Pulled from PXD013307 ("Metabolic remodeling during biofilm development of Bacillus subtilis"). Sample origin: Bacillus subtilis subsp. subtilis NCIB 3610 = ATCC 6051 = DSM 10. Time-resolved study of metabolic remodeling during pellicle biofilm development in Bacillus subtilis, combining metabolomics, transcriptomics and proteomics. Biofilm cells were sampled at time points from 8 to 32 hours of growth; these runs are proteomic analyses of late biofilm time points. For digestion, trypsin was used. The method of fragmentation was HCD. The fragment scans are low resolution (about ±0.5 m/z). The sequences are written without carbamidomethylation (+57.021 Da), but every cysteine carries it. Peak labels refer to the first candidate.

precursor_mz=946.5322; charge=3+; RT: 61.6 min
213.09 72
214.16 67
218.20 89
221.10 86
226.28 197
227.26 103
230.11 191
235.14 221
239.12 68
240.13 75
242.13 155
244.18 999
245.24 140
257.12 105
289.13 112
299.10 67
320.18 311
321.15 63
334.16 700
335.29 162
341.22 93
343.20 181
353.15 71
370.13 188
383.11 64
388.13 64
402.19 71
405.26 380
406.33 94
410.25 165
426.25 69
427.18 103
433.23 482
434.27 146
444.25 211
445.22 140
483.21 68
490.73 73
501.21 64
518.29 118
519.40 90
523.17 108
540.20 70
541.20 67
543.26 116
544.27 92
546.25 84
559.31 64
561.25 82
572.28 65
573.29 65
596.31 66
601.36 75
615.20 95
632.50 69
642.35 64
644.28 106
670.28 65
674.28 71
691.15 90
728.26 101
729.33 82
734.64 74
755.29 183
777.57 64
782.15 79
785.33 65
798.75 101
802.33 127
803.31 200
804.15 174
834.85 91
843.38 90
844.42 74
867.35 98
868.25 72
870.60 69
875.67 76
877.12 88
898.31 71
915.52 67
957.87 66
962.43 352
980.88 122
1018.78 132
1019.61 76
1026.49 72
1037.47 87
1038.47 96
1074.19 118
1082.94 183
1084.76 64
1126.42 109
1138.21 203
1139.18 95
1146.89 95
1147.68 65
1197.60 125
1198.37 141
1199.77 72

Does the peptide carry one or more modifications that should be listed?
No, there is none to report.

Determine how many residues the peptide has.
The peptide is 25 residues long.

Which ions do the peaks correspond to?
[(244.18, "y2 +PK"), (343.20, "y3 +V"), (543.26, "y5 +SL"), (1026.49, "y9"), (755.29, "y13 2+"), (803.31, "y14 2+ +P"), (877.12, "y15 2+ +F"), (962.43, "y17 2+ +GL"), (1018.78, "y18 2+ +I"), (1146.89, "y20 2+ +QQ"), (334.16, "b3 +IGY"), (433.23, "b4 +V"), (546.25, "b5 +I"), (674.28, "b6 +Q"), (802.33, "b7 +Q"), (915.52, "b8 +I"), (785.33, "b7-NH3"), (405.26, "a4"), (434.27, "b4 13C")]

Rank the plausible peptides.
- IGYVIQQIGLFPHMTIQQNISLVPK, 0.99

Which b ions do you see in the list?
b3, b4, b5, b6, b7 and b8.

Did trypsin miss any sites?
Zero.

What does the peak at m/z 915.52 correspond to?
m/z 915.52 is b8: the first 8 residues (IGYVIQQI), charge 1+.

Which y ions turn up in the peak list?
y2, y3, y5, y9, y13, y14, y15, y17, y18 and y20.